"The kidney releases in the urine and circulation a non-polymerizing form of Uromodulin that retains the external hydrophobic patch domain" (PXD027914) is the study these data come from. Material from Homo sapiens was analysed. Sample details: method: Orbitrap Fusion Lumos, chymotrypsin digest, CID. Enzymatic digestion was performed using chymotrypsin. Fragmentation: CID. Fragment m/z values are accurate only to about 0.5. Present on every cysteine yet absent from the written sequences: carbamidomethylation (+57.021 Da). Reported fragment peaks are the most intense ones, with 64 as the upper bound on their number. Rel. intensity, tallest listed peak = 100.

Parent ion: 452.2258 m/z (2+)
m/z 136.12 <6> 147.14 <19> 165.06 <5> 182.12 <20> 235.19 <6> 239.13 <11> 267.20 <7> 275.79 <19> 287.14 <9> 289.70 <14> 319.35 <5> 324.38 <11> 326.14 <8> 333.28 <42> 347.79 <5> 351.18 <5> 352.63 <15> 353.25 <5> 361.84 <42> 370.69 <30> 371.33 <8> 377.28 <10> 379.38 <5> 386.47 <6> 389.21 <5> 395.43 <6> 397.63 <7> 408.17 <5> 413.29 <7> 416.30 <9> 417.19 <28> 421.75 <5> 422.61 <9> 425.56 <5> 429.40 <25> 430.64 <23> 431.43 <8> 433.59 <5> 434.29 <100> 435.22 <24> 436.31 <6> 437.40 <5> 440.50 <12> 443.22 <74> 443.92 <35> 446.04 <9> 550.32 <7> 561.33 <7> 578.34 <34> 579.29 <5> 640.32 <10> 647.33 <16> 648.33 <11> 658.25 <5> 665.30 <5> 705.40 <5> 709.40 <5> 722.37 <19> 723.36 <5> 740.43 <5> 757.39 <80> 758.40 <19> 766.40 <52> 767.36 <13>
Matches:
* HGRGGISGY 99%
PTMs: none
Error: +1.3 ppm
Share of listed intensity explained: 39%
Cleavages seen: 7 of 8
Protein: Coagulation factor XI (F11, P03951)
Organism: Homo sapiens
Peak assignments: 182.12 y1 +Y, 239.13 y2 +G, 326.14 y3 +S, 709.40 y7, 766.40 y8 +G, 351.18 b3 +HGR, 408.17 b4 +G, 578.34 b6 +GI, 289.70 b6++, 665.30 b7 +S, 722.37 b8 +G, 361.84 b8++, 561.33 b6-NH3, 647.33 b7-H2O, 705.40 b8-NH3, 550.32 a6, 333.28 b3-H2O or b7++, 443.22 precursor-H2O++, 136.12 immonium Y, 579.29 b6 isotope, 723.36 b8 isotope, 767.36 y8 isotope